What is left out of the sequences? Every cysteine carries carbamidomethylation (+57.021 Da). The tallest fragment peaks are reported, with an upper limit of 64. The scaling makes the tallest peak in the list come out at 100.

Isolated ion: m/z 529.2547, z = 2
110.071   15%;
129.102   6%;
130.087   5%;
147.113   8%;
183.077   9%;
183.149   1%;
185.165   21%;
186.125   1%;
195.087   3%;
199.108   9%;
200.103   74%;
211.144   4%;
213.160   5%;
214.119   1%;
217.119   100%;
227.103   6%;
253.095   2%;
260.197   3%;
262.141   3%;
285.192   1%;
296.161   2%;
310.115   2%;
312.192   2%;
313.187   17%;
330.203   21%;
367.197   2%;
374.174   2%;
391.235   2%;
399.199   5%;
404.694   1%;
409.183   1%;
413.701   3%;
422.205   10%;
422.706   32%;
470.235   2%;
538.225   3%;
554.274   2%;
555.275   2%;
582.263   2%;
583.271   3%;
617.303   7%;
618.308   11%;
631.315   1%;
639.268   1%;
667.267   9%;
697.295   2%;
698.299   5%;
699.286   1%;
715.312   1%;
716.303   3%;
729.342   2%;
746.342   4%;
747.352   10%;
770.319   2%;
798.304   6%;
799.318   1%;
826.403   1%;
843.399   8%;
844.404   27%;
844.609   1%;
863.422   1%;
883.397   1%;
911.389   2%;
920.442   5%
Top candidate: HGDVEEMLK (prob. 90%)
Mods: none
Elemental formula: C44H72N12O16S
Calculated monoisotopic mass: 1056.4910 Da
Precursor error: +3.6 ppm
Matched intensity: 15%
Cleavages seen: 8 of 8
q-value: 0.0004
Protein: Xaa-Pro dipeptidase (pepd, Q7SXT5)
Protein positions: 349-357
Neutral mass: 1056.495 Da
Peptide ends: one end was not made by the enzyme
Order taken from the database: none
Peak assignments: 110.071: immonium H; 129.102: y1-H2O; 130.087: y1-NH3; 147.113: y1; 195.087: b2; 260.197: y2; 310.115: b3; 391.235: y3; 409.183: b4; 538.225: b5; 631.315: y5-H2O; 639.268: a6; 667.267: b6; 798.304: b7; 863.422: y7; 883.397: a8; 911.389: b8; 920.442: y8

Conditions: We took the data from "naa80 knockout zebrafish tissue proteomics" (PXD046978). Sample species: Danio rerio. Sample conditions: material: gut; genotype: wild type. Protease: trypsin. The peptide ions were fragmented by HCD; the mass spectrometer was Orbitrap Exploris 480.